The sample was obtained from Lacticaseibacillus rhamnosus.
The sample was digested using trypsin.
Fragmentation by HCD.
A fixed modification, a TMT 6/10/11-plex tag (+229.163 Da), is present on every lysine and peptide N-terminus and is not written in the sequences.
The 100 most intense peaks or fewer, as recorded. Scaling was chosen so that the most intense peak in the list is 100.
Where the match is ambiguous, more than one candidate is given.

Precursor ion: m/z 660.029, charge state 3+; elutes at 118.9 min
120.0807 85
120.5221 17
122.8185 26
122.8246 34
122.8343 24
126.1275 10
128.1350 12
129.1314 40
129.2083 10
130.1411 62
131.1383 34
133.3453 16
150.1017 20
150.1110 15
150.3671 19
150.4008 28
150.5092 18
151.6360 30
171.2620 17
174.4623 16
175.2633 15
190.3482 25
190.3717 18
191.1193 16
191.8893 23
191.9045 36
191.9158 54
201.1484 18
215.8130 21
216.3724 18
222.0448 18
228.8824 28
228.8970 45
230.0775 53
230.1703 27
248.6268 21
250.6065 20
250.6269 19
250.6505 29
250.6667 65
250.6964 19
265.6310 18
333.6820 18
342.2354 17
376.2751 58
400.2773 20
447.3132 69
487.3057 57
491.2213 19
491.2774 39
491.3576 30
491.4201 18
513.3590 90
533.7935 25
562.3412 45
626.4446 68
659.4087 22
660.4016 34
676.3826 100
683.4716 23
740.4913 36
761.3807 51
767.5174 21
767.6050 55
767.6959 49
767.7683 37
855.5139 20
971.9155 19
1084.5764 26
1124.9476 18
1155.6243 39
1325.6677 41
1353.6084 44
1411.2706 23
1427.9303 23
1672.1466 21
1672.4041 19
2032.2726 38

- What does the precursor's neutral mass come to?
  With 1.00728 as the proton mass, (m/z − 1.00728) × 3 = 1977.065 Da.

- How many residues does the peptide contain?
  The peptide has 16 residues.

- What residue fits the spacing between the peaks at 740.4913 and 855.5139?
  Between the peaks lies a gap of 115.0226, matching aspartate (D), for which the residue mass is 115.0269.

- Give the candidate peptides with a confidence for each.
  VAILGGDGGDAFNDAK
Probability: 0.99
Runners-up: -

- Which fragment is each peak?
  120.08 is imm. F, 126.13 is reporter, 128.14 is reporter, 129.13 is reporter, 130.14 is reporter, 131.14 is reporter, 230.08 is internal GGD, 230.17 is cleaved tag, 376.28 is y1+, 400.28 is b2+, 447.31 is y2+, 513.36 is b3+, 562.34 is y3+, 626.44 is b4+, 676.38 is y4+, 683.47 is b5+, 740.49 is b6+, 855.51 is b7+, 1084.58 is b10+, 1155.62 is b11+